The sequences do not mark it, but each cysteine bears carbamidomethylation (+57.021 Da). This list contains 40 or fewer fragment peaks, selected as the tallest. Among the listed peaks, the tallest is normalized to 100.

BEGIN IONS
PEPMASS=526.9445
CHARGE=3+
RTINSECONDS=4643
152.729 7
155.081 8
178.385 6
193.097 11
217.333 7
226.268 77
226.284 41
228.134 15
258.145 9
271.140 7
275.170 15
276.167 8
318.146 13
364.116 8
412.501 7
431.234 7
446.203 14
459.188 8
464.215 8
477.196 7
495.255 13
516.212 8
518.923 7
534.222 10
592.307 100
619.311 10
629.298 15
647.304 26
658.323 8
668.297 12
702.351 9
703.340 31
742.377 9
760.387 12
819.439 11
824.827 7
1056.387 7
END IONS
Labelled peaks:
275.170,y2+ +QK
495.255,y4+ +GY
592.307,y5+ +P
819.439,y7+ +VQ
364.116,b3+ +M[Oxidation]SE
477.196,b4+ +L
534.222,b5+ +G
647.304,b6+ +L
760.387,b7+ +L
258.145,y2-NH3+
703.340,y6-NH3+
459.188,b4-H2O+
516.212,b5-H2O+
629.298,b6-H2O+
742.377,b7-H2O+
619.311,a6+
155.081,internal PG
228.134,internal VQ
318.146,internal PGY
446.203,internal QPGY
Peptide: M[Oxidation]SELGLLVQPGYQK
Reliability: 99%
Calculated mass: 1577.8123 Da | Precursor mass error: -0.4 ppm | Intensity explained: 59% | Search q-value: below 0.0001 | Protein match: TROVE domain-containing protein (CHLRE_17g725750v5, A0A2K3CQL0) | Order not shown by the fragments: M1-E3, V8-Q9, G11-Y12, Q13-K14

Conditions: The study covers Synechocystis sp. PCC 6803 and Chlamydomonas reinhardtii. Sample conditions: extract: co-immunoprecipitation eluate, in-gel trypsin digest. The protease here was trypsin. Precursor fragmentation: HCD.